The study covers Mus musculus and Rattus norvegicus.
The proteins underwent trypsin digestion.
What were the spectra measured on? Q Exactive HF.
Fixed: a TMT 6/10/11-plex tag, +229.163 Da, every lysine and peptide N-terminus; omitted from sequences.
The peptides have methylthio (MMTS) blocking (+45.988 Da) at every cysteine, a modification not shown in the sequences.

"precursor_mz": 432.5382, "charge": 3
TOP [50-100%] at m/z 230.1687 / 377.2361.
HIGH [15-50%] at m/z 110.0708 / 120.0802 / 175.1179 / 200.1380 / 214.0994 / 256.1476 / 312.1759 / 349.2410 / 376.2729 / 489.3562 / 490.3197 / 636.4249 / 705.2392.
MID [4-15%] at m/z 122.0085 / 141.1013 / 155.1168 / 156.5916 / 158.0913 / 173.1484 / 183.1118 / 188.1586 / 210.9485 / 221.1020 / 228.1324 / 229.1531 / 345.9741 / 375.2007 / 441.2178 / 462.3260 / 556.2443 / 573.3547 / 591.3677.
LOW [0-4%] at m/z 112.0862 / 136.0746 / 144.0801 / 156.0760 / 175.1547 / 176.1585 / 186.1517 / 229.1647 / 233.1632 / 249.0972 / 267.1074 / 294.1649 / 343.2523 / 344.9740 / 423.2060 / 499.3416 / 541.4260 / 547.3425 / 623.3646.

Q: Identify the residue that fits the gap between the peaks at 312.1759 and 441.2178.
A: gap=129.0419; residue=glutamate (E); residue mass=129.0426

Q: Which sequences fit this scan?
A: FLTCDEHR
Probability correct: 99%
Other possibilities: none in contention

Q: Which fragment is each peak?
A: 175.1179 y1, 312.1759 y2, 156.5916 y2^2+, 441.2178 y3, 556.2443 y4, 705.2392 y5, 377.2361 b1, 490.3197 b2, 591.3677 b3, 158.0913 y1-17, 294.1649 y2-18, 423.2060 y3-18, 573.3547 b3-18, 349.2410 a1, 462.3260 a2, 249.0972 int(EH-18), 267.1074 int(EH), 110.0708 immonium H, 112.0862 immonium R-17, 120.0802 immonium F, 230.1687 cleaved tag

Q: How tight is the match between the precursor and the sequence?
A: Since the calculated m/z is 432.5406, the error works out to -5.7 ppm.